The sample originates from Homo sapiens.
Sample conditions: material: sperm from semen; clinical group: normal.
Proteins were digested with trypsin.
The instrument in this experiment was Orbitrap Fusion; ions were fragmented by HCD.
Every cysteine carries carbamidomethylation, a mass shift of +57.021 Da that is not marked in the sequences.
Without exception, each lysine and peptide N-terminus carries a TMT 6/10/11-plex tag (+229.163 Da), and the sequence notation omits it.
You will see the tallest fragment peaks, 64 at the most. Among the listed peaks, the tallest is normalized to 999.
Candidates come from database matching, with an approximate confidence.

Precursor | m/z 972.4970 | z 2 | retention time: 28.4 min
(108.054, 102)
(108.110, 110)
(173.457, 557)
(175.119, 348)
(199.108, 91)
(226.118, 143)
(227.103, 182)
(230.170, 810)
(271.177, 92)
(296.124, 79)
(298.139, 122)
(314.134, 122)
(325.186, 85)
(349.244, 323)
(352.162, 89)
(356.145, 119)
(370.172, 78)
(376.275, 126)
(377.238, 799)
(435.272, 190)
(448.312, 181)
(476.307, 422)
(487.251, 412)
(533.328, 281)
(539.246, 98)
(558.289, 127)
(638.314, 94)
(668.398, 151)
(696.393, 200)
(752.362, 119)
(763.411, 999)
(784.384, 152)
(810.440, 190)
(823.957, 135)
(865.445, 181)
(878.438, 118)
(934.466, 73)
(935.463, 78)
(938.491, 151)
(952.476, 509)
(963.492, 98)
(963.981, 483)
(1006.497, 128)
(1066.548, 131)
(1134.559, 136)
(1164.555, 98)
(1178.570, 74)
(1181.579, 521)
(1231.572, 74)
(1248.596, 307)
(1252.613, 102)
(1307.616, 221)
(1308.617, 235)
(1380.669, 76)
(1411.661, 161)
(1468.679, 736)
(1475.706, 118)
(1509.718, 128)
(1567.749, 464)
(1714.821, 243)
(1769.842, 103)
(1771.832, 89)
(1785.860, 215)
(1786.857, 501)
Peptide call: FVGYNQQDAQEFLR
Probability correct: 0.99
Mods: only the fixed ones
Monoisotopic mass: 1942.9740 Da
Mass error: +2.8 ppm
Bond coverage: 12 of 13
From protein: Ubiquitin carboxyl-terminal hydrolase 2 (USP2, O75604)
Residues: 350-363
Taxon: Homo sapiens
Order not fixed by the main ion series: F12-L13
Matched peaks: y1 175.119, tag ion 230.170, y2-NH3 271.177, a1 349.244, b1 377.238, y3 435.272, a2 448.312, b2 476.307, b3 533.328, a4 668.398, b4 696.393, y6 763.411, y13²⁺ 784.384, b5 810.440, y7 878.438, b6 938.491, precursor-H2O²⁺ 963.492, precursor-NH3²⁺ 963.981, y8 1006.497, b7 1066.548, y9 1134.559, b8-NH3 1164.555, b8 1181.579, y10-NH3 1231.572, y10 1248.596, b9 1252.613, b10 1380.669, y11 1411.661, y12 1468.679, b11 1509.718, y13 1567.749